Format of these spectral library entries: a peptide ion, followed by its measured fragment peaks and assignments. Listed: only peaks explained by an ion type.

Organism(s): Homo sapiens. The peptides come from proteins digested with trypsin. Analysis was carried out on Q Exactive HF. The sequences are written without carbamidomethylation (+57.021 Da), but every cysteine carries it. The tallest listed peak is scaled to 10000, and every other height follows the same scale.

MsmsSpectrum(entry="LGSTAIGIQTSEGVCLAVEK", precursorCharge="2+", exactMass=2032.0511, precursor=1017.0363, mass_to_charge=[147.112, 157.132, 171.113, 185.128, 240.132, 242.150, 258.146, 268.168, 276.157, 284.195, 286.175, 317.144, 341.180, 345.158, 355.236, 375.223, 402.237, 412.215, 430.233, 446.264, 515.322, 525.296, 543.307, 559.340, 572.341, 582.316, 600.325, 719.381, 875.467, 1004.495, 1091.543, 1192.594, 1302.656, 1303.613, 1320.660, 1433.703, 1472.765, 1490.767, 1603.816], ab=[1807, 1211, 2235, 2576, 1710, 3545, 4329, 1333, 2734, 1353, 1597, 7085, 1941, 1555, 1718, 3977, 4270, 8931, 8047, 4421, 2798, 1880, 1526, 1637, 1475, 3110, 2059, 6274, 4534, 1998, 5776, 7734, 1595, 5225, 5586, 2474, 1387, 10000, 2859], ann=["y1+", "internal-AI-CO", "b2+", "internal-AI", "b3-H2O+", "internal-IQ", "b3+", "internal-TAI-H2O", "y2+", "internal-IGI", "internal-TAI", "internal-QTS", "b4-H2O+", "internal-CLA", "internal-AIGI", "y3+", "a5+", "b5-H2O+", "b5+", "y4+", "a6+", "b6-H2O+", "b6+", "y5+", "a7+", "b7-H2O+", "b7+", "y6+", "y8+", "y9+", "y10+", "y11+", "y12-H2O+", "y12-NH3+", "y12+", "y13+", "y14-H2O+", "y14+", "y15+"])
Posterior probability: 99%